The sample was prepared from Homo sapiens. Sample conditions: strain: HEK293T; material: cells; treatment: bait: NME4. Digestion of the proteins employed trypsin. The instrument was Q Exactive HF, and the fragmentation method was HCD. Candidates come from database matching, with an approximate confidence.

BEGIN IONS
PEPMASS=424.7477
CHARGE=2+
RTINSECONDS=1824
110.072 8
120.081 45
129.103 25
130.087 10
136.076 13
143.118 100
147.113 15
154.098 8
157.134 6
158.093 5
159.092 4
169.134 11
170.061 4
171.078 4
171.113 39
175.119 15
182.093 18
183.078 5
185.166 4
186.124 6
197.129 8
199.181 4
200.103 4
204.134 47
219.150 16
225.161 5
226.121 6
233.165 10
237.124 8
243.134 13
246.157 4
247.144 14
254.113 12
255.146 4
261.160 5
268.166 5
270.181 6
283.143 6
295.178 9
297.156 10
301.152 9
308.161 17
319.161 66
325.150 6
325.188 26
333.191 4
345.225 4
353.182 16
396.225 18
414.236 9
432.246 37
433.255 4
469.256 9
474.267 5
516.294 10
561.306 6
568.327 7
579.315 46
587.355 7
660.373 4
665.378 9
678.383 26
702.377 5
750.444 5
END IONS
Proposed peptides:
- LVFGIGDK [0.50]
- LVGFIGDK [0.20]
- none of these [0.30]
These differ by one swap of neighbours.
Assignments, assuming the first: y1 = 147.113, y3 = 319.161, y4 = 432.246, b6 = 587.355, b7 = 702.377, y1-H2O = 129.103, y1-NH3 = 130.087, y3-H2O = 301.152, y4-H2O = 414.236, a2 = 185.166, immonium F = 120.081